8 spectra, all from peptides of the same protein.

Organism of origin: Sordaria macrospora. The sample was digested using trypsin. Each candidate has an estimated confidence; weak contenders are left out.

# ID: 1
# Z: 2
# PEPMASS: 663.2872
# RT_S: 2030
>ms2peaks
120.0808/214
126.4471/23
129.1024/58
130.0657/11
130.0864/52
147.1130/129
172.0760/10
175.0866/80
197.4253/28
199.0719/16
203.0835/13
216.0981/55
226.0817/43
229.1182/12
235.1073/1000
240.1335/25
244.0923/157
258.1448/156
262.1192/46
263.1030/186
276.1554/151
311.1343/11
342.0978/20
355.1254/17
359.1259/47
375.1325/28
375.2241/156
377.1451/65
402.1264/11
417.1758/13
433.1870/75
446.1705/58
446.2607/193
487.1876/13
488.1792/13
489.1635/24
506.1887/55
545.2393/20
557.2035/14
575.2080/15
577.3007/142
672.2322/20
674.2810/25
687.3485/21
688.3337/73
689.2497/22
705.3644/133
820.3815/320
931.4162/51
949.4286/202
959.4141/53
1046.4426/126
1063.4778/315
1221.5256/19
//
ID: DFNEDQMAVEK
Posterior probability: 0.99
Other possibilities: n/a
Peaks accounted for:
mz,ion
120.0808,imm(F)
129.1024,y1-H2O
130.0864,y1-NH3
147.1130,y1
203.0835,internal MA
216.0981,internal NE-CO
226.0817,internal NE-H2O
229.1182,internal VE
235.1073,a2
244.0923,internal NE
258.1448,y2-H2O
262.1192,internal FN
263.1030,b2
276.1554,y2
375.1325,internal DQM
375.2241,y3
377.1451,b3
446.1705,internal DQMA
446.2607,y4
488.1792,b4-H2O
489.1635,b4-NH3
506.1887,b4
577.3007,y5
687.3485,y6-H2O
688.3337,y6-NH3
705.3644,y6
820.3815,y7
931.4162,y8-H2O
949.4286,y8
1046.4426,y9-NH3
1063.4778,y9

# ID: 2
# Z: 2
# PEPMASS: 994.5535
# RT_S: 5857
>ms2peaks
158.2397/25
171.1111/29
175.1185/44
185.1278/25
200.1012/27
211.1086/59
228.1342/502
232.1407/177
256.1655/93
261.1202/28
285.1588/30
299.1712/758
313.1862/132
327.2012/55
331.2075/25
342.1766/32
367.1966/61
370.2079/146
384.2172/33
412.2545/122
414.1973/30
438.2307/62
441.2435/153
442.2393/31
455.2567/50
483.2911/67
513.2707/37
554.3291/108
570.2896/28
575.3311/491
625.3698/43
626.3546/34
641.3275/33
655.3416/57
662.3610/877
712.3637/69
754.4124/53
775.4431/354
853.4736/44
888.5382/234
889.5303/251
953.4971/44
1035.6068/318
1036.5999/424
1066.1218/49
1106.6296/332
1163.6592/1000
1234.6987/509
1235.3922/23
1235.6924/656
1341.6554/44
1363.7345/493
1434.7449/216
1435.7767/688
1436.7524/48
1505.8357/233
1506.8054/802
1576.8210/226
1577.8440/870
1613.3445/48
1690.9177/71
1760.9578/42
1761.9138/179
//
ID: VQAIAAAEAGAFLISPFVGR
Posterior probability: 0.99
Other possibilities: n/a
Peaks accounted for:
mz,ion
175.1185,y1
185.1278,internal AI
200.1012,internal QA
211.1086,b2-NH3
228.1342,b2
232.1407,y2
256.1655,internal AIA
299.1712,b3
313.1862,internal QAI
327.2012,internal AIAA
331.2075,y3
412.2545,b4
483.2911,b5
554.3291,b6
575.3311,y5
625.3698,b7
662.3610,y6
754.4124,b8
775.4431,y7
888.5382,y8
953.4971,b11
1035.6068,y9
1106.6296,y10
1163.6592,y11
1234.6987,y12
1235.6924,y12 13C
1363.7345,y13
1505.8357,y15
1576.8210,y16
1760.9578,y18

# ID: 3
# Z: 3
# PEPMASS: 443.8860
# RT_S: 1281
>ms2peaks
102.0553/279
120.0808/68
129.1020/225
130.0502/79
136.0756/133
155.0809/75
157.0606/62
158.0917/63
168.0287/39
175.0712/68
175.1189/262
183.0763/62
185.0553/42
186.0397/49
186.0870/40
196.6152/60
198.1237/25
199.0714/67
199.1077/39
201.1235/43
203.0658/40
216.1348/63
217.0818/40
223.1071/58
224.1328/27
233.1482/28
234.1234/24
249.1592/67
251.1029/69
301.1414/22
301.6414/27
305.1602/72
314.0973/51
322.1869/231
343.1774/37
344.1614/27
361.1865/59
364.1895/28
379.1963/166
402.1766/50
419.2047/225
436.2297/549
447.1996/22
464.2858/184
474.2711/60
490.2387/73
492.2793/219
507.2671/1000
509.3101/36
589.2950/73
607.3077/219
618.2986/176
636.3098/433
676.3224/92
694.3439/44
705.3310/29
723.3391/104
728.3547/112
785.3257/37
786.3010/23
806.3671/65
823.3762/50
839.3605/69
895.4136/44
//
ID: KSYIN[Deamidated]SEANFR
Posterior probability: 0.99
Other possibilities: n/a
Peaks accounted for:
mz,ion
102.0553,imm(E)
120.0808,imm(F)
136.0756,imm(Y)
158.0917,y1-NH3
175.0712,internal N[Deamidated]S-CO
175.1189,y1
185.0553,internal N[Deamidated]S-H2O
186.0870,internal AN
198.1237,b2-H2O
199.0714,internal SE-H2O
199.1077,b2-NH3
203.0658,internal N[Deamidated]S
216.1348,b2
217.0818,internal SE
223.1071,internal SY-CO
251.1029,internal SY
305.1602,y2-NH3
322.1869,y2
361.1865,b3-H2O
379.1963,b3
419.2047,y3-NH3
436.2297,y3
464.2858,a4
474.2711,b4-H2O
490.2387,y4-NH3
492.2793,b4
507.2671,y4
589.2950,b5-H2O
607.3077,b5
618.2986,y5-H2O
636.3098,y5
676.3224,b6-H2O
694.3439,b6
705.3310,y6-H2O
723.3391,y6
823.3762,b7

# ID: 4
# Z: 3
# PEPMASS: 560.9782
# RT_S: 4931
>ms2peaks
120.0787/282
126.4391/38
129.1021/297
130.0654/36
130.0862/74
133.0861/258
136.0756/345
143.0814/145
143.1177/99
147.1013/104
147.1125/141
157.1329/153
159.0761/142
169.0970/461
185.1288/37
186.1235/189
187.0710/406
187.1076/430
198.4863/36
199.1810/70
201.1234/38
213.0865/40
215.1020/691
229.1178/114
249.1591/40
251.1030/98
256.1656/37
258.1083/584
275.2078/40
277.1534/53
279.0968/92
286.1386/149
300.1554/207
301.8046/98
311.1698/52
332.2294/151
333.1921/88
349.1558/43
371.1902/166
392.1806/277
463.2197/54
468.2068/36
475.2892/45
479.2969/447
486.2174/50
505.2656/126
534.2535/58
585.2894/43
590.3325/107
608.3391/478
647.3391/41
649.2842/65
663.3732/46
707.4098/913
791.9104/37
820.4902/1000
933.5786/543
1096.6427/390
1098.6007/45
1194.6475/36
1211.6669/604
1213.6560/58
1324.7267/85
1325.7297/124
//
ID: VDAALDYLLVQ[Deamidated]FGKK
Posterior probability: 0.99
Other possibilities: n/a
Peaks accounted for:
mz,ion
120.0787,imm(F)
129.1021,y1-H2O
130.0862,y1-NH3
136.0756,imm(Y)
143.0814,internal AA
147.1125,y1
157.1329,internal AL-CO
159.0761,internal DA-CO
185.1288,internal AL
186.1235,internal GK
187.0710,internal DA
187.1076,a2
201.1234,internal LD-CO
215.1020,b2
229.1178,internal LD
249.1591,internal YL-CO
251.1030,internal DY-CO
256.1656,internal AAL
258.1083,internal DAA
275.2078,y2
277.1534,internal YL
279.0968,internal DY
286.1386,b3
300.1554,internal ALD
332.2294,y3
333.1921,internal FGK
371.1902,internal DAAL
392.1806,internal LDY
463.2197,internal ALDY
479.2969,y4
505.2656,internal LDYL
585.2894,b6
608.3391,y5
707.4098,y6
820.4902,y7
933.5786,y8
1096.6427,y9
1194.6475,y10-NH3
1211.6669,y10

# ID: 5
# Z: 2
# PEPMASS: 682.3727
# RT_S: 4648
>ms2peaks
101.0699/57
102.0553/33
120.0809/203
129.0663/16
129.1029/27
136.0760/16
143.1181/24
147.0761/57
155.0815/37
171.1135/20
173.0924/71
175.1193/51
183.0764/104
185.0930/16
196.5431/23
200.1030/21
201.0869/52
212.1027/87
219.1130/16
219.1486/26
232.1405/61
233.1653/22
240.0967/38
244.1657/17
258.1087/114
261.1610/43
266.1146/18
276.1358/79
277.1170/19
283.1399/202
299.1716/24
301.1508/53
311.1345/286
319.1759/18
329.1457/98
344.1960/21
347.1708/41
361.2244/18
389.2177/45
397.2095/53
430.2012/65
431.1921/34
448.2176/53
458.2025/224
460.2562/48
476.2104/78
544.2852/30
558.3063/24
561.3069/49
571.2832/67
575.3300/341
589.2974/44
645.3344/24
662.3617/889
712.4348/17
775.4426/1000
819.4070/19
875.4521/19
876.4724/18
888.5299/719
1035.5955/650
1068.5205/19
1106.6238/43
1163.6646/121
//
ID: EAGAFLISPFVGR
Posterior probability: 0.99
Other possibilities: n/a
Peaks accounted for:
mz,ion
101.0699,internal AG-CO
102.0553,a1
120.0809,imm(F)
129.0663,internal AG
173.0924,a2
175.1193,y1
183.0764,b2-H2O
185.0930,internal SP
200.1030,internal AGA
201.0869,b2
219.1130,internal AF
232.1405,y2
233.1653,internal FL-CO
240.0967,b3-H2O
258.1087,b3
261.1610,internal FL
276.1358,internal GAF
301.1508,a4
311.1345,b4-H2O
329.1457,b4
344.1960,internal PFV
347.1708,internal AGAF
389.2177,internal GAFL
448.2176,a5
458.2025,b5-H2O
476.2104,b5
558.3063,y5-NH3
561.3069,a6
571.2832,b6-H2O
575.3300,y5
589.2974,b6
645.3344,y6-NH3
662.3617,y6
775.4426,y7
888.5299,y8
1035.5955,y9
1163.6646,y11

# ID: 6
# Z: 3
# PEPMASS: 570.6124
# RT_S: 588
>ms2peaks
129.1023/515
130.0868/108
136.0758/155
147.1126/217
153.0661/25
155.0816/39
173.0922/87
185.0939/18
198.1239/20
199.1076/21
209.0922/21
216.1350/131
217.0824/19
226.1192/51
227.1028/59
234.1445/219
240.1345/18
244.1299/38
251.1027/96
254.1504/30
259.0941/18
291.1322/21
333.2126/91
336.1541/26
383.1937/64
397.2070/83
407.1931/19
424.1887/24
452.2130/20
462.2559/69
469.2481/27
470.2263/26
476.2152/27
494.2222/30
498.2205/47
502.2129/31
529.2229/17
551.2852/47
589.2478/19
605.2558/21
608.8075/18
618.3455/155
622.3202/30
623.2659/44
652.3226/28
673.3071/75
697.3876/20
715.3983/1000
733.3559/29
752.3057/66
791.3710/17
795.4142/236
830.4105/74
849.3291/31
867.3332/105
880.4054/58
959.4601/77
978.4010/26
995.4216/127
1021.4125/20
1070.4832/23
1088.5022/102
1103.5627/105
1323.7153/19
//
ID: KDYSKEEDPGVQ[Deamidated]SVK
Posterior probability: 0.98
Other possibilities: n/a
Peaks accounted for:
mz,ion
129.1023,y1-H2O
130.0868,y1-NH3
136.0758,imm(Y)
147.1126,y1
155.0816,internal PG
216.1350,a2
217.0824,internal Q[Deamidated]S
226.1192,b2-H2O
227.1028,b2-NH3
244.1299,b2
251.1027,internal YS
254.1504,internal PGV
259.0941,internal EE
333.2126,y3
383.1937,internal PGVQ[Deamidated]
407.1931,b3
462.2559,y4
470.2263,internal PGVQ[Deamidated]S
476.2152,b4-H2O
494.2222,b4
498.2205,b8^2+
502.2129,internal KEED
608.8075,y11^2+
618.3455,y6
622.3202,b5
652.3226,y12^2+
697.3876,y7-H2O
715.3983,y7
733.3559,b6-H2O
791.3710,y14^2+
880.4054,b7
959.4601,y9
978.4010,b8-NH3
995.4216,b8
1088.5022,y10

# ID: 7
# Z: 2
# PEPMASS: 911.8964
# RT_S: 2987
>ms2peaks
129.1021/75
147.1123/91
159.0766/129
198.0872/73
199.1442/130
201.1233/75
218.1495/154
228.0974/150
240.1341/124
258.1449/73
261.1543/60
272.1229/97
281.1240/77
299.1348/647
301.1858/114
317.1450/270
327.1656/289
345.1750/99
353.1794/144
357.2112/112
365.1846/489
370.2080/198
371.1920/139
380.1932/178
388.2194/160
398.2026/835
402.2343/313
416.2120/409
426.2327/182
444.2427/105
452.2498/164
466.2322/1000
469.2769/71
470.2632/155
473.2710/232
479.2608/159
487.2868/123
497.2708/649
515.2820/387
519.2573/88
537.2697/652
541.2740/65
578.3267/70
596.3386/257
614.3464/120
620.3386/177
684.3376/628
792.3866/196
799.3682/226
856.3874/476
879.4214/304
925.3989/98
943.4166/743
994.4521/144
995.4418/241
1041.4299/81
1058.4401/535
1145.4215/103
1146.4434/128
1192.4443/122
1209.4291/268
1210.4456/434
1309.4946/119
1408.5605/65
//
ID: ASGTVVVC[Trioxidation]DSGDFATM[Oxidation]AK
Posterior probability: 0.90
Other possibilities: n/a
Peaks accounted for:
mz,ion
129.1021,y1-H2O
147.1123,y1
159.0766,b2
198.0872,b3-H2O
199.1442,internal VV
201.1233,y2-NH3
218.1495,y2
240.1341,internal GTV-H2O
258.1449,internal GTV
299.1348,b4-H2O
301.1858,y3-CH4SO
317.1450,b4
345.1750,internal SGTV
357.2112,internal GTVV
365.1846,y3
388.2194,a5
398.2026,b5-H2O
402.2343,y4-CH4SO
416.2120,b5
466.2322,y4
473.2710,y5-CH4SO
487.2868,a6
497.2708,b6-H2O
515.2820,b6
519.2573,y5-H2O
537.2697,y5
596.3386,b7-H2O
614.3464,b7
620.3386,y6-CH4SO
684.3376,y6
792.3866,y8-CH4SO
799.3682,y7
856.3874,y8
879.4214,y9-CH4SO
925.3989,y9-H2O
943.4166,y9
994.4521,y10-CH4SO
1058.4401,y10
1209.4291,y11

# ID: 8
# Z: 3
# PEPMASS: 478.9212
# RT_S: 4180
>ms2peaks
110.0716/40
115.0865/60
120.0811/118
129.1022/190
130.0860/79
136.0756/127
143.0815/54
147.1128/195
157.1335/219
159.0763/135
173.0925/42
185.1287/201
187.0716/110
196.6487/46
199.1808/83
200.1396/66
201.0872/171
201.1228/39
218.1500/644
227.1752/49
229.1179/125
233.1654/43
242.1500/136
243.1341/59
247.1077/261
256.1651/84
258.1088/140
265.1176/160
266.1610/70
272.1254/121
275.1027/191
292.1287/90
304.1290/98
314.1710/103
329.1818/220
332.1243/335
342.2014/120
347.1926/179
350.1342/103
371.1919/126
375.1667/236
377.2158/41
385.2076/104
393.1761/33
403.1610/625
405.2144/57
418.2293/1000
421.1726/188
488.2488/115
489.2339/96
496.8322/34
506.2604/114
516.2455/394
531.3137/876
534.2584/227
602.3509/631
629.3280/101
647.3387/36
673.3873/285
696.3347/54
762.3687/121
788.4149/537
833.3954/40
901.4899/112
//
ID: EYGALLDAAIAEAK
Posterior probability: 0.99
Other possibilities: n/a
Peaks accounted for:
mz,ion
115.0865,internal AA-CO
129.1022,y1-H2O
130.0860,y1-NH3
136.0756,imm(Y)
143.0815,internal AA
147.1128,y1
157.1335,internal AL-CO
159.0763,internal DA-CO
173.0925,internal AE-CO
185.1287,internal AL
187.0716,internal DA
199.1808,internal LL-CO
200.1396,y2-H2O
201.0872,internal AE
201.1228,y2-NH3
218.1500,y2
227.1752,internal LL
229.1179,internal LD
242.1500,internal GAL
256.1651,internal AAI
258.1088,internal DAA
265.1176,a2
266.1610,y5^2+
272.1254,internal AEA
275.1027,b2-H2O
292.1287,internal YGA
314.1710,internal IAE
329.1818,y3-H2O
332.1243,b3-H2O
342.2014,internal LLD
347.1926,y3
350.1342,b3
371.1919,internal LDAA
385.2076,internal AIAE
393.1761,a4
403.1610,b4-H2O
405.2144,internal YGAL
418.2293,y4
421.1726,b4
506.2604,a5
516.2455,b5-H2O
531.3137,y5
534.2584,b5
602.3509,y6
629.3280,b6-H2O
647.3387,b6
673.3873,y7
762.3687,b7
788.4149,y8

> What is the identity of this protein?
Transaldolase (SMACR_05032, A0A8S9A325).

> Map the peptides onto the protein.
ASGTVVVCDSGDFATMAK (10-27), EYGALLDAAIAEAK (48-61), VDAALDYLLVQFGKK (71-85), VQAIAAAEAGAFLISPFVGR (164-183), EAGAFLISPFVGR (171-183), KDYSKEEDPGVQSVK (194-208), KSYINSEANFR (277-287), DFNEDQMAVEK (289-299).

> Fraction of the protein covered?
covered=104; length=324 residues; coverage=32%